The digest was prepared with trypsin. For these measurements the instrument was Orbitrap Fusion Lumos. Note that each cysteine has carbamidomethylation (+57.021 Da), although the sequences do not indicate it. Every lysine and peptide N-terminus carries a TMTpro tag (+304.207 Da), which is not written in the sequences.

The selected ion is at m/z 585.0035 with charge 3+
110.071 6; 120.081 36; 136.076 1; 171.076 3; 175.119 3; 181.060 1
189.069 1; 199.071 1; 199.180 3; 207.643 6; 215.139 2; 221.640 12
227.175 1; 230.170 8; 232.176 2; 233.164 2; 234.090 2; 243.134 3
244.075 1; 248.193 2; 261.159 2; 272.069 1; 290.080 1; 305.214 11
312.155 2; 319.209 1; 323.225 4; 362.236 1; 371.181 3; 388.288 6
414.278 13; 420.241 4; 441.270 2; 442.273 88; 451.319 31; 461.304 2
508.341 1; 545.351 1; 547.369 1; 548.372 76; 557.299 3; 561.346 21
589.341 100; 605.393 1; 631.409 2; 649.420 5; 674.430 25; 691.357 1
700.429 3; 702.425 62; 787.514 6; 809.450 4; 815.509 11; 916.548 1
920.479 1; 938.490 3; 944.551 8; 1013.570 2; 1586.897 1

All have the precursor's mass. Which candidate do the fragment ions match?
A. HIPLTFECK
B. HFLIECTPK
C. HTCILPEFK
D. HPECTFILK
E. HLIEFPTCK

Choice B, HFLIECTPK. Per candidate, the matched b and y ions number 3 for A, 11 for B, 3 for C, 3 for D and 5 for E.

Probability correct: 0.99
Identified fragments:
mz,ion
110.071,Imm-H
120.081,Imm-F
199.180,LI-CO internal
215.139,IE-CO internal
221.640,b1++
227.175,LI internal
233.164,FL-CO internal
243.134,IE internal
261.159,FL internal
272.069,EC-H2O internal
290.080,EC internal
305.214,tag ion
414.278,a1+
442.273,b1+
451.319,y1+
548.372,y2+
561.346,a2+
589.341,b2+
631.409,y3-H2O+
649.420,y3+
674.430,a3+
702.425,b3+
787.514,a4+
809.450,y4+
815.509,b4+
920.479,y5-H2O+
938.490,y5+
944.551,b5+